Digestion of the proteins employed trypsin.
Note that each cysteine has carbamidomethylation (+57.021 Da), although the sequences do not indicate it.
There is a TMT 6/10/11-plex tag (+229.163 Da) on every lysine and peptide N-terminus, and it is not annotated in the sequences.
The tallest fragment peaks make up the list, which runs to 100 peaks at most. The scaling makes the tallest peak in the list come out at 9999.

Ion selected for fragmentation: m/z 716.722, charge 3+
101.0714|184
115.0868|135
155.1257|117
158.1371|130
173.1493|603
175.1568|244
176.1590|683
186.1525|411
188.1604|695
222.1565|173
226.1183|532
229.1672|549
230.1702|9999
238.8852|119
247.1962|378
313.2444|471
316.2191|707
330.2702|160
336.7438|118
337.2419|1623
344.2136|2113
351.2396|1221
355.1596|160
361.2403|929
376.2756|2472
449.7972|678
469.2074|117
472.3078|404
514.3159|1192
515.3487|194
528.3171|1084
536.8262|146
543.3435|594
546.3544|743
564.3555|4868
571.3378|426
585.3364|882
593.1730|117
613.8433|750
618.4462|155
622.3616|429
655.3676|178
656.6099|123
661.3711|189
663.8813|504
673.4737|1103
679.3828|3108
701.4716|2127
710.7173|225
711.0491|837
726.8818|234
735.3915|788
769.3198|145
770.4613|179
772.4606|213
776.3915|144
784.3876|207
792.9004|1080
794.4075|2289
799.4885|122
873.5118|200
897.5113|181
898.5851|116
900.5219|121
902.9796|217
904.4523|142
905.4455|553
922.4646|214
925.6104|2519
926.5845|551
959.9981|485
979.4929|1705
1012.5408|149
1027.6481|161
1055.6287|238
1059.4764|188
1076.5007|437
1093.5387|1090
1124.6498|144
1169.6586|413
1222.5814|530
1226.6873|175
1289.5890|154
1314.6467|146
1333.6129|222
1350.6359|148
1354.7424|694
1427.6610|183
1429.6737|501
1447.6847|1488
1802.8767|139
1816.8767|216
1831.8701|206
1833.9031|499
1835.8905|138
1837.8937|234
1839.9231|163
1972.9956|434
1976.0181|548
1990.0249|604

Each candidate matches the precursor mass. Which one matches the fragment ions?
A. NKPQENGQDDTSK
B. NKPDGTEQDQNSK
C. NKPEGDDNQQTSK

Candidate A, NKPQENGQDDTSK.

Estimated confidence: 0.99
Labelled peaks:
230.1702	whole tag
564.3555	y3
679.3828	y4
376.2756	y1
794.4075	y5
701.4716	b2
344.2136	b1
979.4929	y7
1447.6847	y11
351.2396	b2++
673.4737	a2
1093.5387	y8
528.3171	b5++
792.9004	b10++
585.3364	b6++
711.0491	precursor-NH3+++
735.3915	b9++
613.8433	b7++
546.3544	y3-H2O
316.2191	a1
1354.7424	b8
905.4455	y6-NH3
926.5845	b4
226.1183	PQ internal
1222.5814	y9
1429.6737	y11-H2O
1076.5007	y8-NH3
1169.6586	b6
1055.6287	b5
726.8818	b9-NH3++
710.7173	precursor-H2O+++
1333.6129	y10-NH3
902.9796	y12++
922.4646	y6
784.3876	b10-NH3++
661.3711	y4-H2O
101.0714	Q immonium
1226.6873	b7
355.1596	PQE internal
1350.6359	y10
776.3915	y5-H2O
904.4523	y6-H2O
469.2074	PQEN internal
898.5851	a4